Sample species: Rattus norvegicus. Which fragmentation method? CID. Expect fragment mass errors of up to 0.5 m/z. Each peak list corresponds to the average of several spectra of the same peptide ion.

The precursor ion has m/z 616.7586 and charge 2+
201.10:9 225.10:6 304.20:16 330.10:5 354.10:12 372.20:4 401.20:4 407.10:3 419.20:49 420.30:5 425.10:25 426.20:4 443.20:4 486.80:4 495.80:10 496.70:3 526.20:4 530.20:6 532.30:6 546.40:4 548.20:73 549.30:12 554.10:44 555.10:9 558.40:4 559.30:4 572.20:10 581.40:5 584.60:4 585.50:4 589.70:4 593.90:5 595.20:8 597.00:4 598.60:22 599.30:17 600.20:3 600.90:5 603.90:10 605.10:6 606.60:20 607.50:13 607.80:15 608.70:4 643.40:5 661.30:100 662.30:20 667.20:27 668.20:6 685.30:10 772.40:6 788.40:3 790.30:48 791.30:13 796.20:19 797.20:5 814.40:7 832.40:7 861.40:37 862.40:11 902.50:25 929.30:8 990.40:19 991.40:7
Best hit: E(pyro)MEAELEDER
How sure: near certain, 99%
Modified residues: cyclisation to pyroglutamate on E1 | Calculated mass: 1231.5027 Da | Bonds covered: 7 of 9 | Source protein: Myosin-9 (Myh9, Q62812) | Protein's organism: Rattus norvegicus | Residues the ladder does not order: E1-M2, E9-R10
Ions assigned: 225.10 = b2-H2O | 304.20 = y2 | 354.10 = b3-H2O | 372.20 = b3 | 401.20 = y3-H2O | 419.20 = y3 | 420.30 = y3 iso1 | 425.10 = b4-H2O | 426.20 = b4-H2O iso1 | 443.20 = b4 | 495.80 = y8^2 | 530.20 = y4-H2O | 548.20 = y4 | 549.30 = y4 iso1 | 554.10 = b5-H2O | 555.10 = b5-H2O iso1 | 572.20 = b5 | 643.40 = y5-H2O | 661.30 = y5 | 662.30 = y5 iso1 | 667.20 = b6-H2O | 668.20 = b6-H2O iso1 | 685.30 = b6 | 772.40 = y6-H2O | 790.30 = y6 | 791.30 = y6 iso1 | 814.40 = b7 | 861.40 = y7 | 862.40 = y7 iso1 | 929.30 = b8 | 990.40 = y8 | 991.40 = y8 iso1